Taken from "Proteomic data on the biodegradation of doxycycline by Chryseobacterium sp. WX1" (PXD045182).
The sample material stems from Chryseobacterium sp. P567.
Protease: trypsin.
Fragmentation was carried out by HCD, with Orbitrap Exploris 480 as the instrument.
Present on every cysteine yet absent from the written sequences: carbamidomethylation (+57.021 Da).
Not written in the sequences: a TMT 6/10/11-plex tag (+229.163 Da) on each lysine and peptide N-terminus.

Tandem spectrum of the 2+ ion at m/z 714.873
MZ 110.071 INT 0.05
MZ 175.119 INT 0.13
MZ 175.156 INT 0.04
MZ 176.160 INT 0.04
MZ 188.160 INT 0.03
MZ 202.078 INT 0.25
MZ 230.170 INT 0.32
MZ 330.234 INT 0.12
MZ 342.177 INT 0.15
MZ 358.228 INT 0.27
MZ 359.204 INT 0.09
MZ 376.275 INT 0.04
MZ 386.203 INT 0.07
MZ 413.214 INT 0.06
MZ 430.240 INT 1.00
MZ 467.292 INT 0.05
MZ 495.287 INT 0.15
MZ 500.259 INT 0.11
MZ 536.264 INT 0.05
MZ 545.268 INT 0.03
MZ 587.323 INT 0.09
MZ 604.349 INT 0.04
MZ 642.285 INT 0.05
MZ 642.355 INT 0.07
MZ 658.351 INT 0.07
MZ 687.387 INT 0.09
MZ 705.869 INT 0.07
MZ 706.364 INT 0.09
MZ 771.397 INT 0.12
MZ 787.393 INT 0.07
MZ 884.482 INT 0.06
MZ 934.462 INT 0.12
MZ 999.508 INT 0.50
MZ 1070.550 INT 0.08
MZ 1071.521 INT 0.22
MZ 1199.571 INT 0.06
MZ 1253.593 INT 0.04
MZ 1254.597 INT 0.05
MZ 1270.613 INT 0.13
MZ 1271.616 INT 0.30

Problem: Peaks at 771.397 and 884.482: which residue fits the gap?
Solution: For a gap of 113.085, the match is leucine or isoleucine (L/I), with residue mass 113.084.

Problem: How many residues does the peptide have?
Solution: It contains 10 residues.

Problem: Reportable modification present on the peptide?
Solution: Modifications to report: none.

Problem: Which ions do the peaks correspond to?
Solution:
175.12 y1 +R
359.20 y3 +PS
430.24 y4 +A
545.27 y5 +D
658.35 y6 +L
787.39 y7 +E
934.46 y8 +F
1071.52 y9 +H
536.26 y9++
358.23 b1 +Q
495.29 b2 +H
642.36 b3 +F
771.40 b4 +E
884.48 b5 +L
999.51 b6 +D
500.26 b6++
1070.55 b7 +A
342.18 y3-NH3
413.21 y4-NH3
330.23 a1
467.29 a2
705.87 precursor-H2O++
706.36 precursor-NH3++
110.07 H immonium
230.17 cleaved tag

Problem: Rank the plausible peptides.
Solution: QHFELDAPSR (99%)

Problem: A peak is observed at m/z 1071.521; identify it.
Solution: The signal at m/z 1071.521 corresponds to y9, namely the last 9 residues (HFELDAPSR), charge 1+.